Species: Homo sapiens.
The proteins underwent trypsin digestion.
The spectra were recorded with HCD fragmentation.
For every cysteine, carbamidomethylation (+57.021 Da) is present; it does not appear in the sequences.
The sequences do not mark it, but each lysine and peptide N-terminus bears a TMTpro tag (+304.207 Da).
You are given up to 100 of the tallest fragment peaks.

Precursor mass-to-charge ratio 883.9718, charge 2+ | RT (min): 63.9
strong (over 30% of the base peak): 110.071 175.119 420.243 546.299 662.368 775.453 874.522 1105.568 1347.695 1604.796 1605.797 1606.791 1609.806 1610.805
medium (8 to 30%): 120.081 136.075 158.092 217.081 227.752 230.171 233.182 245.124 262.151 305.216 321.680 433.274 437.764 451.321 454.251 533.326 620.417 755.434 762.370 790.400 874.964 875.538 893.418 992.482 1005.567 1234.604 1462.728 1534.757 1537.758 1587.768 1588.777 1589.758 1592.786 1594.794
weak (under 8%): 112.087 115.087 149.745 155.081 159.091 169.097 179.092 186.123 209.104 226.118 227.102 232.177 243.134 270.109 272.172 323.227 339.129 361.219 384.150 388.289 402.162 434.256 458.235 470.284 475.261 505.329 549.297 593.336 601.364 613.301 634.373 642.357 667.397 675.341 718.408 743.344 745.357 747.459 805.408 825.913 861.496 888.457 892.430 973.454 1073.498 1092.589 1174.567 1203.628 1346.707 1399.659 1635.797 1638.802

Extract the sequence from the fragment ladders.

Taking the precursor at m/z 883.9718 with its charge of 2+, we get a neutral mass of 1765.929 Da.

y series from the C-terminal end, starting value H2O + H+ (19.018):
y1 175.119: +156.101 = R
y2 262.151: +87.032 = S
y3 361.219: +99.068 = V
y4 475.261: +114.042 = N
y5 546.299: +71.038 = A
y6 675.341: +129.042 = maybe E
y7 762.370: +87.029 = S
y8 893.418: +131.048 = M
y9 992.482: +99.064 = V
y10 1105.568: +113.086 = L/I
y11 1234.604: +129.036 = E
y12 1347.695: +113.091 = L/I
From: last y ion; to: whole peptide (MH+); difference: 419.24 = D with the terminal +304.21

From the N-terminus, the b series, with one proton (1.007) as its origin:
b1 420.243: +419.236 = D with the terminal +304.21
b2 533.326: +113.083 = L/I
b3 662.368: +129.042 = E
b4 775.453: +113.085 = L/I
b5 874.522: +99.069 = V
b6 1005.567: +131.045 = M
b7 1092.589: +87.022 = S

That gives DLELVMS[129.042]ANVSR; these steps do not settle the rest. Any L could be I.

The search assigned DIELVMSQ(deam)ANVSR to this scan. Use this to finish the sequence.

129.042: Q(deam), 129.043 by calculation
The whole peptide comes to 1765.920 Da, against 1765.929 measured.

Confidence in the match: 0.99
Annotation: 175.119 y1, 262.151 y2, 361.219 y3, 475.261 y4, 546.299 y5, 675.341 y6, 762.370 y7, 893.418 y8, 992.482 y9, 1105.568 y10, 1234.604 y11, 1347.695 y12, 420.243 b1, 533.326 b2, 662.368 b3, 775.453 b4, 874.522 b5, 1005.567 b6, 1092.589 b7, 158.092 y1-17, 245.124 y2-17, 458.235 y4-17, 1203.628 b8-18, 505.329 a2, 634.373 a3, 747.459 a4, 874.964 prec-18^2, 402.162 internal-SQ(deam)AN, 112.087 imm(R-17), 305.216 intact tag